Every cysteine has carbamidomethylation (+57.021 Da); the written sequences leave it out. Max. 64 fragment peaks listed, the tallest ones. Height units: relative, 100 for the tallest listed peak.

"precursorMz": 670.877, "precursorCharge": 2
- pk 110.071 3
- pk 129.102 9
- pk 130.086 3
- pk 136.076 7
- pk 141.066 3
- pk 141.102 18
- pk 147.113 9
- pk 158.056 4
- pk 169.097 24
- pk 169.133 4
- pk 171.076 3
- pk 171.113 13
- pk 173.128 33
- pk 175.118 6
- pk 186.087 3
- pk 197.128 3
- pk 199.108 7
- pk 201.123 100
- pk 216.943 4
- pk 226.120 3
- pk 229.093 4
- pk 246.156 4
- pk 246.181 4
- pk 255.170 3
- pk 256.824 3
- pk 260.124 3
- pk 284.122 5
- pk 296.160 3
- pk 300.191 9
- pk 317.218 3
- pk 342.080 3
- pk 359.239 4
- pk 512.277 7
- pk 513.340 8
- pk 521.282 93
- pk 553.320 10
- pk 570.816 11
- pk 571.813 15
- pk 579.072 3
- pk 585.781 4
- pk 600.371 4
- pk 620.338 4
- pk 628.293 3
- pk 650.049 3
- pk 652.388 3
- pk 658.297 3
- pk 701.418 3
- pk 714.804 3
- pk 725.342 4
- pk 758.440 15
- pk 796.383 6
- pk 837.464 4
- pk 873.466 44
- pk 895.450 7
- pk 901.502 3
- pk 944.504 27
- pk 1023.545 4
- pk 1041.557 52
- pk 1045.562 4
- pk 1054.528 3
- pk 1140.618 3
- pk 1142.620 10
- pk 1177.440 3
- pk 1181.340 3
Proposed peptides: {"TVVPAN(deam)GTSPVAVK": 0.99}
Theoretical neutral mass: 1339.7347 Da; Intensity explained: 75%; Bond coverage: 11 of 13; Protein: Allergen (A0A0F7SFI8); Taxon: Phaffia rhodozyma; Precursor neutral mass: 1339.739 Da; Order taken from the database: T1-V2, P10-V11
Assigned peaks: 147.113 y1, 246.181 y2, 317.218 y3, 513.340 y5, 600.371 y6, 701.418 y7, 758.440 y8, 873.466 y9, 944.504 y10, 1041.557 y11, 521.282 y11^2+, 1140.618 y12, 570.816 y12^2+, 201.123 b2, 300.191 b3, 129.102 y1-18, 130.086 y1-17, 1023.545 y11-18, 512.277 y11-18^2+, 173.128 a2, 141.102 int(PA-28), 169.097 int(PA), 169.133 int(VP-28), 171.113 int(VA), 197.128 int(VP), 284.122 int(PAN(deam))

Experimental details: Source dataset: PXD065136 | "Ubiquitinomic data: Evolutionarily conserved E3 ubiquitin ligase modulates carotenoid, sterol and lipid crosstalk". The material is from Phaffia rhodozyma. Experimental condition: strain: CBS 6938; material: cells; time: 12 h culture; extract: K-ε-GG ubiquitin remnant peptide enrichment. Peptides were generated by digestion with trypsin. Fragmentation was carried out by HCD, with Q Exactive HF-X as the instrument.